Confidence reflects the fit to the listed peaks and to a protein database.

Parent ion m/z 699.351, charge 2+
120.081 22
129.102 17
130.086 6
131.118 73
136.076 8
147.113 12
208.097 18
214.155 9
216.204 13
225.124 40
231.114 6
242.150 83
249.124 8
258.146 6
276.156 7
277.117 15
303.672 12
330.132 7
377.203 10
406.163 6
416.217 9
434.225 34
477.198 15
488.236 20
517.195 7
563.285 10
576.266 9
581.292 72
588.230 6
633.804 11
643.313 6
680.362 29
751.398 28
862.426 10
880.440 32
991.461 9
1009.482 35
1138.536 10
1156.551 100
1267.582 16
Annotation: 1156.55 = y10+; 242.15 = b2+; 581.29 = y5+; 225.12 = b2-NH3+; 1009.48 = y9+; 434.23 = y4+; 880.44 = y8+; 680.36 = y6+; 751.40 = y7+; 120.08 = F immonium; 129.10 = y1-H2O+; 1267.58 = y11-NH3+; 277.12 = int. FE; 477.20 = int. FEEA; 147.11 = y1+; 633.80 = y11-H2O++; 377.20 = y3+; 1138.54 = y10-H2O+; 862.43 = y8-H2O+; 563.29 = y5-H2O+; 416.22 = y4-H2O+; 214.16 = a2+; 249.12 = int. FE-CO; 330.13 = int. EEA; 276.16 = y2+; 258.15 = y2-H2O+; 406.16 = int. FEE; 130.09 = y1-NH3+
Candidate peptides:
1. LQFEEAVFGTEK - 99%
Modifications: none | Calculated mass: 1396.6874 Da | Cleavages seen: 10 of 11 | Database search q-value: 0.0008 | Protein: Chaperone protein DnaJ (dnaJ, Q8DWH2) | Protein positions: 125-136 | Taxon: Streptococcus mutans | Order not fixed by the main ion series: L1-Q2

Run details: The sample under study is from Streptococcus mutans serotype C. Experimental condition: material: cytoplasmic membrane; medium: Terleckyj defined medium; genotype: wild type. Proteins were digested with trypsin. What were the spectra measured on? Q Exactive HF.